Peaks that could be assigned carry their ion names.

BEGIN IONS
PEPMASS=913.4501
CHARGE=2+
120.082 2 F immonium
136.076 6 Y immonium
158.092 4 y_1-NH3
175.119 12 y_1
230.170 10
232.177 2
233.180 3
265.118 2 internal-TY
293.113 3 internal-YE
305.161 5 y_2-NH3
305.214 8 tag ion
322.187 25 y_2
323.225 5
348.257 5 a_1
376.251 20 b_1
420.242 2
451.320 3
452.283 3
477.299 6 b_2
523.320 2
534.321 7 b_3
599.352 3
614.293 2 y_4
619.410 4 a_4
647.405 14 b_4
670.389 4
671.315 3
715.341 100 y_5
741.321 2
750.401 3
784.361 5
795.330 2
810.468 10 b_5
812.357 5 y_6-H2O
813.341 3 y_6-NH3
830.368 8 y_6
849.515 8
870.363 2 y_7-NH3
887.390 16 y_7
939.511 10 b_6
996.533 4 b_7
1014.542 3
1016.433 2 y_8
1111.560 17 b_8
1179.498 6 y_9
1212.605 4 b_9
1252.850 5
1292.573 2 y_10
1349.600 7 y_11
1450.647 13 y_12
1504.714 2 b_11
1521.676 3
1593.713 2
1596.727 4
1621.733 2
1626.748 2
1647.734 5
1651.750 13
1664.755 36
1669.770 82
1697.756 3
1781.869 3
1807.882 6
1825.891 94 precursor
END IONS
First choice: (+304.21)-ATGLYEGN(+0.98)TYEFR
Posterior probability: 99%
PTMs: a TMTpro tag on the N-terminus and deamidation on N8 | Calculated monoisotopic mass: 1824.8855 Da | Backbone bonds with an ion: 11 of 12 | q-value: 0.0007 | Protein's organism: Python bivittatus | Measured neutral mass: 1824.886 Da | Stretches of unproven order: Y10-E11

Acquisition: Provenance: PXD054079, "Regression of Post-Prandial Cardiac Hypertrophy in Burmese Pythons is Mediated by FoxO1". The sample was obtained from Python bivittatus. Experimental condition: material: heart ventricle tissue; mixed: pooled feeding timepoints (TMT multiplex). Digestion: trypsin. MS used: Q Exactive HF-X. Peaks come from MaxQuant's processed lists, in which most multiply charged fragments are given as 1+.